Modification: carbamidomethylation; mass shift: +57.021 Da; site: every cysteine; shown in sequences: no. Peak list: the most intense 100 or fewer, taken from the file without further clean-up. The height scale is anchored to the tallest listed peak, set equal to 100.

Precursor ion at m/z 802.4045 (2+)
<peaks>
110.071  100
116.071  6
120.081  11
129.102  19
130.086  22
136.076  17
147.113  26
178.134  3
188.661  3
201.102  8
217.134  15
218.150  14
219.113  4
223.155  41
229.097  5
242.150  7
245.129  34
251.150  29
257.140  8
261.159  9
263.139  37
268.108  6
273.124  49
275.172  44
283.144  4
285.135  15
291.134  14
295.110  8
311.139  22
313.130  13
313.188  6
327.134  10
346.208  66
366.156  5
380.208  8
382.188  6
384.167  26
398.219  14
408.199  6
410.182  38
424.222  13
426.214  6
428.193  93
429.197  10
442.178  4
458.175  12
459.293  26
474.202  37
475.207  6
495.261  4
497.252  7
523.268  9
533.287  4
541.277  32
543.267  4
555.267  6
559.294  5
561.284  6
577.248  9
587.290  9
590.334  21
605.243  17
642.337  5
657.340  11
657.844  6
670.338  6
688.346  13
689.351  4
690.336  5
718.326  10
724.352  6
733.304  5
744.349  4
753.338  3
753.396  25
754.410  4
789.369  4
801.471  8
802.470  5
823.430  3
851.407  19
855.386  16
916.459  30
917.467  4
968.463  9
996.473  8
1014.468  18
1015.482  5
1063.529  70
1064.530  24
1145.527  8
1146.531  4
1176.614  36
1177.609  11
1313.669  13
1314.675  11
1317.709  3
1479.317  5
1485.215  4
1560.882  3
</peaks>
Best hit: [Acetyl]-TFHIFYYMIAGAK 99%
Elemental formula: C79H110N16O18S
Explained intensity: 80%
Bonds covered: 11 of 12
Protein match: Myosin-11 (MYH11, P35749)
Residues: 280-292
Species: Homo sapiens
Neutral mass: 1602.794 Da
Order not shown by the fragments: T1-F2
Ion assignments: imm H (110.07) | a1 (116.07) | imm F (120.08) | y1-18 (129.10) | y1-17 (130.09) | imm Y (136.08) | y1 (147.11) | y2 (218.15) | int. HI-28 (223.16) | int. IAG (242.15) | int. HI (251.15) | int. FH-28 (257.14) | int. IF (261.16) | a2 (263.14) | b2-18 (273.12) | y3 (275.17) | int. FY-28 (283.14) | int. FH (285.14) | b2 (291.13) | int. YM (295.11) | int. FY (311.14) | int. IAGA (313.19) | int. YY (327.13) | y4 (346.21) | int. FHI (398.22) | int. YMI (408.20) | b3-18 (410.18) | int. IFY (424.22) | b3 (428.19) | b3 13C (429.20) | int. YYM (458.18) | y5 (459.29) | int. FYY (474.20) | int. FYY 13C (475.21) | b4-18 (523.27) | b4 (541.28) | int. HIFY (561.28) | int. IFYY (587.29) | y6 (590.33) | int. FYYM (605.24) | y11^2 (657.34) | y11^2 13C (657.84) | b5-18 (670.34) | b5 (688.35) | b5 13C (689.35) | y7 (753.40) | b6 (851.41) | y8 (916.46) | y8 13C (917.47) | b7 (1014.47) | y9 (1063.53) | y9 13C (1064.53) | y10 (1176.61) | y10 13C (1177.61) | y11 (1313.67) | y11 13C (1314.68)

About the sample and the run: Origin (species): Homo sapiens. Recorded for this sample: clinical group: histologically normal; time: adult; material: rectum; extract: SDS-PAGE gel protein fractionation; method: gel fractionation, LTQ Orbitrap Elite; fraction: 06. The digesting enzyme was trypsin. The spectra were recorded with HCD fragmentation.